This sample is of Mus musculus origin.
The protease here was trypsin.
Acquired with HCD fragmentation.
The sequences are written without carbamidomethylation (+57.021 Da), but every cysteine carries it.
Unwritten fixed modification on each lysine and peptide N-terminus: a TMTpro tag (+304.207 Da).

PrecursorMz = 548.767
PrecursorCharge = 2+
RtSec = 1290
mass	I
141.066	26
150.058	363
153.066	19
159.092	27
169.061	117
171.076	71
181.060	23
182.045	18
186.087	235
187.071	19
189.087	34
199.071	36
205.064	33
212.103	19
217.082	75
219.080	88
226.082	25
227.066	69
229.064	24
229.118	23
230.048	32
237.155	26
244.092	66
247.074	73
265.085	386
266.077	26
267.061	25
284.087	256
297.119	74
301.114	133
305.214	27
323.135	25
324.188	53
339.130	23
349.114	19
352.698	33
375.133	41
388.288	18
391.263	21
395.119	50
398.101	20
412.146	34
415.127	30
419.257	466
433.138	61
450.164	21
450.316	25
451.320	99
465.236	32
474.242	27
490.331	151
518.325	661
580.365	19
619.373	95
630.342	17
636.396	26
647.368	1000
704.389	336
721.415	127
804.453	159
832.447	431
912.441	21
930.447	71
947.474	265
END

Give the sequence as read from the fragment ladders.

Given a precursor m/z of 548.767 and a charge of 2+, the neutral mass equals 1095.519 Da.

Starting from water plus a proton (19.018), the y series reads from the C-terminus:
y1 150.058: +131.040 = M
y2 265.085: +115.027 = D
y4 450.164: +185.079 = possibly A + N, or G + Q (order not shown)
From the last y ion to the intact peptide (MH+): 646.36 = an unread stretch

Start at 1.007 (a proton) and follow the b series from the N-terminus:
b1 419.257: +418.250 = N with the terminal +304.21
b2 518.325: +99.068 = V
b3 647.368: +129.043 = E
b4 704.389: +57.021 = G
b5 832.447: +128.058 = Q
b6 947.474: +115.027 = D
Delta (MH+ - H2O - last b): 131.04 = M

Peptide match NVEGQDM; calc. mass 1095.519 Da.

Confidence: 0.99
Ion assignments: 150.058 = y1, 169.061 = internal-EG-H2O, 186.087 = internal-GQ, 187.071 = internal-EG, 229.118 = internal-VE, 244.092 = internal-QD, 247.074 = y2-H2O, 265.085 = y2, 301.114 = internal-GQD, 305.214 = intact tag, 375.133 = y3-H2O, 391.263 = a1, 419.257 = b1, 433.138 = y4-NH3, 450.164 = y4, 490.331 = a2, 518.325 = b2, 619.373 = a3, 630.342 = b3-NH3, 647.368 = b3, 704.389 = b4, 804.453 = a5, 832.447 = b5, 930.447 = b6-NH3, 947.474 = b6